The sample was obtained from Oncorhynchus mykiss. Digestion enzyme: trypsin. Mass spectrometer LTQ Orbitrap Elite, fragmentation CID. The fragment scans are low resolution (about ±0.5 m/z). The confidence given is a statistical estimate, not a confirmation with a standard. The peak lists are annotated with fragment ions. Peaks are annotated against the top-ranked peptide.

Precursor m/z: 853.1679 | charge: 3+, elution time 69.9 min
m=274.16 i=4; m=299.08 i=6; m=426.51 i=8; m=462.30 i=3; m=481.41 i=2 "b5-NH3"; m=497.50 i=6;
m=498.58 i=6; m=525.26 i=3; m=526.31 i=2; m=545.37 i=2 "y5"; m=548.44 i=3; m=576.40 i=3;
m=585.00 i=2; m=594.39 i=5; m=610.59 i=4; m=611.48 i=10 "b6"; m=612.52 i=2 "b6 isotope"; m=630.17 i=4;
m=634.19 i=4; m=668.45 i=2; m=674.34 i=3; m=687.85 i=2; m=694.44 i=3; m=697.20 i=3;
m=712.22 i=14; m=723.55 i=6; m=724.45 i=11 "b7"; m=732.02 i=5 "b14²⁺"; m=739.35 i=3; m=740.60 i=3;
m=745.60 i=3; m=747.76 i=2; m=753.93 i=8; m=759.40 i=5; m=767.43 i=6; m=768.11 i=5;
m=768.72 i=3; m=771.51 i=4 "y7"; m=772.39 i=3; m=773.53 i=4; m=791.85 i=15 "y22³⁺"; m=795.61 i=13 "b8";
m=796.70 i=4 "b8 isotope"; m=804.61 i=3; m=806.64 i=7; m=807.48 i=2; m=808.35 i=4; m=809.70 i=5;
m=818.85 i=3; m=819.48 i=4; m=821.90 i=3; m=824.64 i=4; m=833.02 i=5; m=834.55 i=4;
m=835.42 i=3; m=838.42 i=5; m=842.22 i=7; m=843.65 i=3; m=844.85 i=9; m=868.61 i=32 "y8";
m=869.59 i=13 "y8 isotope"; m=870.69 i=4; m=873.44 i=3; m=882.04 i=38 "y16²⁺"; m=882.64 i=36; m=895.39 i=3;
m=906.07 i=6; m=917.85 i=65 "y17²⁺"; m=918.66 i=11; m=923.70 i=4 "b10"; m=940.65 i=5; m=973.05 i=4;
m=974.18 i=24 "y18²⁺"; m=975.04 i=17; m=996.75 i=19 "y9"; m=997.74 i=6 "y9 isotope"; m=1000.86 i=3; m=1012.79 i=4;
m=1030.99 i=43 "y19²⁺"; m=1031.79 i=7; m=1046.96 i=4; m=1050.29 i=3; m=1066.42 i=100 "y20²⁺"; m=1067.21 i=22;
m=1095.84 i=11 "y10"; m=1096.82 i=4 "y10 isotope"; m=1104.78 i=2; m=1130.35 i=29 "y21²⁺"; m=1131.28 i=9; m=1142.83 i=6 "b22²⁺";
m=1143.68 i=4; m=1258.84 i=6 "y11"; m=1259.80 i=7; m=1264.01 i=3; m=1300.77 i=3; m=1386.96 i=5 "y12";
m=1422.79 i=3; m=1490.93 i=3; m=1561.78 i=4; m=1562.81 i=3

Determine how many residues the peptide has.
The peptide is 24 residues long.

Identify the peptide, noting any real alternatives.
NALKALLAGATFQYVKPLLAAEVR (very strong)